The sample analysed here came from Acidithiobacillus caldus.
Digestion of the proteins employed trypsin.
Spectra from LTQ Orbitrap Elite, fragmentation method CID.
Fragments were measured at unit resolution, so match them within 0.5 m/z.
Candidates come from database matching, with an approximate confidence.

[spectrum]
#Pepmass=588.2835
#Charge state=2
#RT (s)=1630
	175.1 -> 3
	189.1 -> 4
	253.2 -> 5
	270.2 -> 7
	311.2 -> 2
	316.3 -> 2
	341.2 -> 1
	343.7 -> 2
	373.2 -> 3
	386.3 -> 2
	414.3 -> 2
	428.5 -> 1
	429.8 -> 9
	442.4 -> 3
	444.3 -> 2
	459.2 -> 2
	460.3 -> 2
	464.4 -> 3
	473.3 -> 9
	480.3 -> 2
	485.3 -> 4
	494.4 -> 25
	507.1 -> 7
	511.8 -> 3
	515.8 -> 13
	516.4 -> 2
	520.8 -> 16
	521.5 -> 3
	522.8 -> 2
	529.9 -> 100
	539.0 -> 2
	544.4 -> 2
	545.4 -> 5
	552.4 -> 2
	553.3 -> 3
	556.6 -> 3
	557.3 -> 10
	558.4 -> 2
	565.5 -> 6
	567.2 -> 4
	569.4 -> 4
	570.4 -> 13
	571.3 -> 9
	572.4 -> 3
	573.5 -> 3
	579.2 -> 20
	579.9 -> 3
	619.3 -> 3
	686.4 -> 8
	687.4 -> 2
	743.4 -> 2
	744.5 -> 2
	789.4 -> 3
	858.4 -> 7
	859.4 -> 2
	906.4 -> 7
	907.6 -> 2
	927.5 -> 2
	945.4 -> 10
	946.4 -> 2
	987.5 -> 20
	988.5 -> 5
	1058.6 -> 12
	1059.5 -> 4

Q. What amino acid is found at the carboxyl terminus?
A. V, valine.

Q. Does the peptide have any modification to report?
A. No, none to report.

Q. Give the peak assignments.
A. 189.1 -> y2 +AV, 619.3 -> y6, 906.4 -> y9 +TGE, 270.2 -> b2 +IR, 557.3 -> b5 +TGE, 686.4 -> b6 +E, 743.4 -> b7 +G, 858.4 -> b8 +D, 429.8 -> b8 2+, 987.5 -> b9 +E, 494.4 -> b9 2+, 1058.6 -> b10 +A, 529.9 -> b10 2+, 253.2 -> b2-NH3, 520.8 -> b10-H2O 2+, 579.2 -> p-H2O 2+, 558.4 -> b5 isotope, 687.4 -> b6 isotope, 859.4 -> b8 isotope, 907.6 -> y9 isotope, 988.5 -> b9 isotope, 1059.5 -> b10 isotope

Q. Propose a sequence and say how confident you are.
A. IRTGEEGDEAV
Certainty: 99%
Other candidates: none in contention

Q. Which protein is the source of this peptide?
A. Transcriptional regulator (BAE27_13960, A0A1E7YT49), residues 102 to 112.